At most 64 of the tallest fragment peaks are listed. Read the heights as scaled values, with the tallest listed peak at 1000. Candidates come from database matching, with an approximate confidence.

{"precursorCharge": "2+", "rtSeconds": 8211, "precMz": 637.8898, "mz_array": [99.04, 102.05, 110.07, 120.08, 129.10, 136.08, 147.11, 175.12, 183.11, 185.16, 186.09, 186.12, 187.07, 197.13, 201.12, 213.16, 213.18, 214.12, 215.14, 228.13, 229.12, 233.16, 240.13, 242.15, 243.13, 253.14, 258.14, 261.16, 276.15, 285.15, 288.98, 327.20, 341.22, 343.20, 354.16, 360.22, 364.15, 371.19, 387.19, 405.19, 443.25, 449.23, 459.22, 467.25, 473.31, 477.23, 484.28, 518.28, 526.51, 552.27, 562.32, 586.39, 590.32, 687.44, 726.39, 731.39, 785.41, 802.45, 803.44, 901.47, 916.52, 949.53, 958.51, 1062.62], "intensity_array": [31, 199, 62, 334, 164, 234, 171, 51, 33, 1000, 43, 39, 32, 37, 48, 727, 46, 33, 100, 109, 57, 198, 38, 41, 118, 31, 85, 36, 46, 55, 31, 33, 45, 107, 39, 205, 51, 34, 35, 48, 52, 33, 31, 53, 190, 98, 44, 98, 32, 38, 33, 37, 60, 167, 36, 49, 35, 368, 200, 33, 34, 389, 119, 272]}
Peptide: LVIFDTLLNVK (confidence 0.99)
Mods: none
Theoretical neutral mass: 1273.7646 Da
Explained intensity: 68%
Backbone bonds with an ion: 7 of 10
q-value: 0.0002
Source protein: PRKAG (MEDL_5895, A0A8S3Q857)
Protein positions: 330-340
Observed mass: 1273.765 Da
Fragment matches: [(120.08, "imm F"), (129.10, "y1-H2O"), (147.11, "y1"), (185.16, "a2"), (186.12, "int NV-CO"), (197.13, "int TL-H2O"), (213.16, "b2"), (214.12, "int NV"), (215.14, "int TL"), (228.13, "int LN"), (233.16, "int IF-CO"), (261.16, "int IF"), (327.20, "int LNV"), (341.22, "int LLN"), (343.20, "y3-NH3"), (360.22, "y3"), (364.15, "int FDT"), (443.25, "int DTLL"), (473.31, "b4"), (477.23, "int IFDT"), (586.39, "y5"), (687.44, "y6"), (802.45, "y7"), (949.53, "y8"), (1062.62, "y9")]

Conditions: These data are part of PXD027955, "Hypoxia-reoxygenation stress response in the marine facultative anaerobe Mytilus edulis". In terms of species, the sample is from Mytilus edulis. Experimental condition: material: digestive gland mitochondria; extract: phosphoprotein enrichment; treatment: normoxic control. Protease for the digest: trypsin. MS used: Q Exactive.